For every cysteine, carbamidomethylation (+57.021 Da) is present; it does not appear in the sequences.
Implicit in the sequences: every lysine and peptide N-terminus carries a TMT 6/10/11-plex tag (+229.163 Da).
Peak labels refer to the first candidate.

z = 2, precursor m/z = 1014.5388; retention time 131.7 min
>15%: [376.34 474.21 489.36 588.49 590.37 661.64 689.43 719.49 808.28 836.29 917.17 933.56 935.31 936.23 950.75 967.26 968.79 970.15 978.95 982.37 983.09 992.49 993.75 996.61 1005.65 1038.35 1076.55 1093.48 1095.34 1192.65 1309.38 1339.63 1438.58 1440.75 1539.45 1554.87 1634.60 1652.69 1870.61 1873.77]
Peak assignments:
376.34: y1+
474.21: b2+
489.36: y2+
588.49: b3+
590.37: y3+
689.43: b4+
719.49: y4+
808.28: a5+
836.29: b5+
917.17: b6-H2O+
933.56: y6+
935.31: b6+
936.23: b6+ 13C
1005.65: prec-H2O++
1076.55: y7-NH3+
1093.48: y7+
1095.34: b7+
1192.65: y8+
1309.38: b9+
1339.63: y9+
1438.58: b10+
1440.75: y10+
1539.45: b11+
1554.87: y11+
1634.60: b12-H2O+
1652.69: b12+
Assignment: EDNTFVCTLETLK
Chance of being right: 99%
Modifications: only the fixed ones
Theoretical neutral mass: 2027.0651 Da
Intensity explained: 67%
Backbone bonds with an ion: 10 of 12
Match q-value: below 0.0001
Protein match: BTB/POZ domain-containing protein KCTD4 (Kctd4, Q9D7X1)
Residues: 212-224
Protein's organism: Mus musculus
Observed mass: 2027.063 Da
Stretches of unproven order: E1-D2, T8-L9

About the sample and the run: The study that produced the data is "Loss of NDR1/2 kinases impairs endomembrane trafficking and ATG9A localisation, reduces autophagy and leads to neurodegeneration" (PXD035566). The sample was prepared from Mus musculus. Recorded for this sample: strain: C57BL/6J background; material: hippocampus; time: postnatal day 20; extract: total proteome (phospho-enrichment flow-through), high-pH reversed-phase fraction; tmt mix: 5 control and 5 Ndr1/2 double knockout hippocampi; fraction: high-pH fraction 4. The digesting enzyme was trypsin. The mass spectrometer used was Orbitrap Eclipse, with CID as the fragmentation method. Fragment tolerance: 0.5 m/z.